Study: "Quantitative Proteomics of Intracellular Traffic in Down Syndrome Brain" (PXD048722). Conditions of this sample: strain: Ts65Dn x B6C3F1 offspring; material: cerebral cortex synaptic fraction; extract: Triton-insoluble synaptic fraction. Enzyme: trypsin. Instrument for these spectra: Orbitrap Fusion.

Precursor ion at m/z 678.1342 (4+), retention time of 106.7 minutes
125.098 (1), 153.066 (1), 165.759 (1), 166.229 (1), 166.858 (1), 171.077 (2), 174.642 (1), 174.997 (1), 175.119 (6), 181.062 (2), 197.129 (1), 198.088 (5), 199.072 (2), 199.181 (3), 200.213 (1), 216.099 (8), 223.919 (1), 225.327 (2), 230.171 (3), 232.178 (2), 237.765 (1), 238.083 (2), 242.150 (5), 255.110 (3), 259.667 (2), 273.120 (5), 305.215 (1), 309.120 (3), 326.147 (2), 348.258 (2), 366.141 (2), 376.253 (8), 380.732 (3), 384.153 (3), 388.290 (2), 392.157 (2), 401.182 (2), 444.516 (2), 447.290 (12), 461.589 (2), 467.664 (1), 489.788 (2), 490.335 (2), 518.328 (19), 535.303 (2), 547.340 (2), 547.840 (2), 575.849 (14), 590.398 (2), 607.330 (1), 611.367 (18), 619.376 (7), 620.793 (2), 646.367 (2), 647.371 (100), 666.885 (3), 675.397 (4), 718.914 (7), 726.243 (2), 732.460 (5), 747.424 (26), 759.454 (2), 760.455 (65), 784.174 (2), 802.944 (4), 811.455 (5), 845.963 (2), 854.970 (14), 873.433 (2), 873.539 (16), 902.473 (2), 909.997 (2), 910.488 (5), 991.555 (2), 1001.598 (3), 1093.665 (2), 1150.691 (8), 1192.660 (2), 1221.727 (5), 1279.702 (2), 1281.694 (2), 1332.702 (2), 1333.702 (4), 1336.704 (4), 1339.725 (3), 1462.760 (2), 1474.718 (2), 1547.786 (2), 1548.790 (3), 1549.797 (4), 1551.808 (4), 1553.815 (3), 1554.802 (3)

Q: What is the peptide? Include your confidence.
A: (+304.21)-AAAELLQSQGSQAGGSQTLK(+304.21)R 0.99

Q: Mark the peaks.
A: y1 175.119 | internal QS-H2O 198.088 | internal QS 216.099 | internal LQ 242.150 | internal SQG-H2O 255.110 | internal SQG 273.120 | whole tag 305.215 | a1 348.258 | b1 376.253 | internal QSQG 401.182 | b2 447.290 | a3 490.335 | b3 518.328 | y7^2+ 547.340 | y8^2+ 575.849 | y2-NH3 590.398 | y9^2+ 611.367 | a4 619.376 | b4 647.371 | y10-NH3^2+ 666.885 | y10^2+ 675.397 | y11^2+ 718.914 | a5 732.460 | y12^2+ 747.424 | b5 760.455 | y13-NH3^2+ 802.944 | y13^2+ 811.455 | y14-H2O^2+ 845.963 | y14^2+ 854.970 | b6 873.539 | y15-H2O^2+ 909.997 | y15-NH3^2+ 910.488 | b7 1001.598 | y7 1093.665 | y8 1150.691 | y9 1221.727

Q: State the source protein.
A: Septin-6 (Septin6, Q9R1T4), residues 401 to 421.

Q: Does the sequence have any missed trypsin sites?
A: The number of missed sites is 1: after K20.